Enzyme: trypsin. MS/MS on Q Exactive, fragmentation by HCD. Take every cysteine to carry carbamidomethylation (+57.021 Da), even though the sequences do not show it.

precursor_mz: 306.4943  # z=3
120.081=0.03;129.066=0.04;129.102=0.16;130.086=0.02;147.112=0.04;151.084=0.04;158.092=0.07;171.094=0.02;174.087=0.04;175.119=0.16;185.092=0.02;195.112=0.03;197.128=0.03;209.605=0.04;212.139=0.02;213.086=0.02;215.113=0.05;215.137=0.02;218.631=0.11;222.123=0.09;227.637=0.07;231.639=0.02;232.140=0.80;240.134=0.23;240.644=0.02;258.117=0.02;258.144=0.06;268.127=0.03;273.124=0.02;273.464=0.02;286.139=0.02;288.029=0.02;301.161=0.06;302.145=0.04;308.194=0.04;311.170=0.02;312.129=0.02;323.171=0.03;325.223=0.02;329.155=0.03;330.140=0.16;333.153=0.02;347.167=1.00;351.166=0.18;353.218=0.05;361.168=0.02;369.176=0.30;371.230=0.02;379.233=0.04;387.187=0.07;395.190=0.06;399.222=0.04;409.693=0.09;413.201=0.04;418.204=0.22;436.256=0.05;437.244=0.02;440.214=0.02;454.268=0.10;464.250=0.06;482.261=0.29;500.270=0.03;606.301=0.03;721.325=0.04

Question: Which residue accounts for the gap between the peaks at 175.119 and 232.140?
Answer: The spacing of 57.021 matches glycine (G), whose residue mass is 57.021.

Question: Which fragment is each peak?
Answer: 175.119 y1, 232.140 y2, 347.167 y3, 174.087 y3(2+), 418.204 y4, 209.605 y4(2+), 258.144 b2, 387.187 b3, 500.270 b4, 158.092 y1-NH3, 215.113 y2-NH3, 329.155 y3-H2O, 330.140 y3-NH3, 240.134 b2-H2O, 369.176 b3-H2O, 185.092 b3-H2O(2+), 482.261 b4-H2O, 353.218 internal KEL-H2O, 371.230 internal KEL

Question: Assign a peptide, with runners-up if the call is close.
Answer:
1. EKELAN[Deamidated]GR (0.99)

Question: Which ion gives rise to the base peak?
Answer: The peak at m/z 347.167 belongs to y3, i.e. the last 3 residues (NGR), charge 1+.